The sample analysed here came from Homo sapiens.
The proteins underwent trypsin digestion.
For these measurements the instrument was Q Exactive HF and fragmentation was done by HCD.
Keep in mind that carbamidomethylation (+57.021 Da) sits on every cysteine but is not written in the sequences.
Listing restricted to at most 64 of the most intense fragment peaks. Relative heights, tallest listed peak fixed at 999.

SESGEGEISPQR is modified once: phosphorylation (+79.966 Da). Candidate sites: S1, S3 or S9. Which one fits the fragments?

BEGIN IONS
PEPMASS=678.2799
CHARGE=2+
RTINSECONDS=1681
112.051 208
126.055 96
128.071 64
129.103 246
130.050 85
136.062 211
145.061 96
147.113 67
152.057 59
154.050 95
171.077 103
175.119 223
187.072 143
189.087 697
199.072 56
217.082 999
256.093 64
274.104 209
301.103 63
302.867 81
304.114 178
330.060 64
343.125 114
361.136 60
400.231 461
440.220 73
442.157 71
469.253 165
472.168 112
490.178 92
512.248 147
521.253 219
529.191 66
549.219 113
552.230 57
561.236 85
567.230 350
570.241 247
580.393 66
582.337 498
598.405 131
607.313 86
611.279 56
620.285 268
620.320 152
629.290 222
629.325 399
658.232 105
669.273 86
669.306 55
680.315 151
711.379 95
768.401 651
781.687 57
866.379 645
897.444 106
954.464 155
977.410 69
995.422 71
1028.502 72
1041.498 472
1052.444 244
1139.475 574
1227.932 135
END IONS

Agreement with y4 at 567.230, y7 at 866.379 and y9 at 1052.444 is found for S9 but not for S3. The signal assigned to b2 at 217.082, y7 at 866.379 and y10 at 1139.475 is compatible with S9 and not with S1. site: S9 | peptide: SESGEGEIS(ph)PQR.

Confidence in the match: 0.99
Peak assignments:
145.06: int. SG
175.12: y1
187.07: int. GE
189.09: a2
199.07: b2-H2O
217.08: b2
256.09: int. ESG-H2O
274.10: int. ESG
304.11: b3
343.13: b4-H2O
361.14: b4
400.23: y3
469.25: y4-H3PO4
472.17: b5-H2O
490.18: b5
521.25: y10-H3PO4^2+
529.19: b6-H2O
549.22: y4-H2O
561.24: y10-H2O^2+
567.23: y4
570.24: y10^2+
582.34: y5-H3PO4
629.29: prec-H3PO4^2+
658.23: b7-H2O
669.27: prec-H2O^2+
680.32: y5
711.38: y6-H3PO4
768.40: y7-H3PO4
866.38: y7
897.44: y8-H3PO4
954.46: y9-H3PO4
977.41: y8-H2O
995.42: y8
1041.50: y10-H3PO4
1052.44: y9
1139.48: y10